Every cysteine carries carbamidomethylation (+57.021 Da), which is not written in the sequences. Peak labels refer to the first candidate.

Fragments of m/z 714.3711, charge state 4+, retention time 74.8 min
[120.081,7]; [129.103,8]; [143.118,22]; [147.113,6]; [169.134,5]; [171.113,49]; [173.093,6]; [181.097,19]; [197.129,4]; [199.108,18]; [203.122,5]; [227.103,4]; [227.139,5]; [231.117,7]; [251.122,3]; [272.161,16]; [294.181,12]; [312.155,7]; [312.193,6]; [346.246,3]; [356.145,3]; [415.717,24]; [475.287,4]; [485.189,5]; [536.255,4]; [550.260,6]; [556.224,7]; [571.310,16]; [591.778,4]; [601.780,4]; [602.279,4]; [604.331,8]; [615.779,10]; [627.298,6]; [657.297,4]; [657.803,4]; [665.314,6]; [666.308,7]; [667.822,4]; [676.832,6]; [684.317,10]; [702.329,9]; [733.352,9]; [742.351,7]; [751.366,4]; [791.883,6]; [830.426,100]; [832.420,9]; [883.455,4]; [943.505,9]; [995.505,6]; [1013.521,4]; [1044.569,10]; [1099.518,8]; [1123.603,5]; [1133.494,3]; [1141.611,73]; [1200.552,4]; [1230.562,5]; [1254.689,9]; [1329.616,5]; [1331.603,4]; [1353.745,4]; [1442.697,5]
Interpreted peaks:
ion	m/z
y1	147.11
y3	346.25
y4	475.29
y5	604.33
y7	830.43
y7 2+	415.72
y8	943.51
y10	1141.61
y10 2+	571.31
y11	1254.69
b2	171.11
b3	272.16
y1-H2O	129.10
y10-H2O	1123.60
b12-H2O 2+	627.30
b13-H2O 2+	676.83
b14-H2O 2+	742.35
b15-H2O 2+	791.88
a2	143.12
int(PV-CO)	169.13
int(AT)	173.09
int(TP-H2O)	181.10
int(PV)	197.13
int(TP)	199.11
int(VM-CO)	203.12
int(PE)	227.10
int(VM)	231.12
int(LPT-H2O)	294.18
int(PVD)	312.16
int(LPT)	312.19
int(PEE)	356.15
int(PEEE)	485.19
int(PEEEA)	556.22
int(PEEEAK)	684.32
Best candidate: VATPVDWKDGDSVMVLPTIPEEEAKK, probability 90%
Formula: C127H204N30O42S | Theoretical neutral mass: 2853.4470 Da | Error: +2.9 ppm | Bonds covered: 10 of 25 | Protein: Peroxiredoxin-6 (PRDX6, P30041) | Location: 175-200 | Species: Homo sapiens

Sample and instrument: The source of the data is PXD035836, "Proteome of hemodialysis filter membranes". Sampled organism(s): Homo sapiens. The sample: material: hemodialysis membrane eluate; clinical group: end stage renal disease; treatment: hemodialysis; extract: chaotropic buffer elution; time: day 5; method: Orbitrap Exploris 480 with FAIMS. Digestion protease: trypsin. The fragmentation method was HCD.